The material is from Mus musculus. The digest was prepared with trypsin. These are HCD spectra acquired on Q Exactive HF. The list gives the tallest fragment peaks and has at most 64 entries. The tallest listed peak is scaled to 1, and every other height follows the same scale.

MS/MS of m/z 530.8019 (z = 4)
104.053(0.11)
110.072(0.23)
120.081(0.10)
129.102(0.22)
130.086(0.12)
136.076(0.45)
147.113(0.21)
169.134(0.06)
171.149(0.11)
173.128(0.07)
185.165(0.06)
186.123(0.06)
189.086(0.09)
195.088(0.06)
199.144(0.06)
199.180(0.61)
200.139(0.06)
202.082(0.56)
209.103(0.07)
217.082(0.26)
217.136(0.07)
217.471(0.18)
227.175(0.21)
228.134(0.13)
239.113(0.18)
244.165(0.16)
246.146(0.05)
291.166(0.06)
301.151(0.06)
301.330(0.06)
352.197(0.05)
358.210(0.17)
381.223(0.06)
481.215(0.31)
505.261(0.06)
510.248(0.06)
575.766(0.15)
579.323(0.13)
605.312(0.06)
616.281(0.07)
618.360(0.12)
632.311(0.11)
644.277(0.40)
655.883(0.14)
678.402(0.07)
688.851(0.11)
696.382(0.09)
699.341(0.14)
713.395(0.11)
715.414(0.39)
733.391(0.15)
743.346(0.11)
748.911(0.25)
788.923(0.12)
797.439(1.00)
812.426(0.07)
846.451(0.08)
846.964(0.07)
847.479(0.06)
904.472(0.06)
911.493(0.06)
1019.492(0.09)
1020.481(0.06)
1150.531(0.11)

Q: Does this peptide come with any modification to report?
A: No.

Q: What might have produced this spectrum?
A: IISNVPADSLIRTERPPNK - 99%

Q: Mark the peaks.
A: 797.439 is y(14)²⁺, 199.180 is a(2), 748.911 is y(13)²⁺, 129.102 is y(1)-H2O, 227.175 is b(2), 147.113 is y(1), 358.210 is y(3), 655.883 is y(11)²⁺, 228.134 is y(4)²⁺, 788.923 is y(14)-NH3²⁺, 130.086 is y(1)-NH3, 713.395 is y(12)²⁺, 301.151 is internal SNV
Apparently also in the isolation window: HATGNYVIIMDADLSHHPK, 4+, precursor 530.51. Ions: 209.103 is b(2), 244.165 is y(2), 381.223 is y(3), 481.215 is b(5), 605.312 is y(5), 644.277 is b(6), 743.346 is b(7), 1019.492 is y(9), 1150.531 is y(10)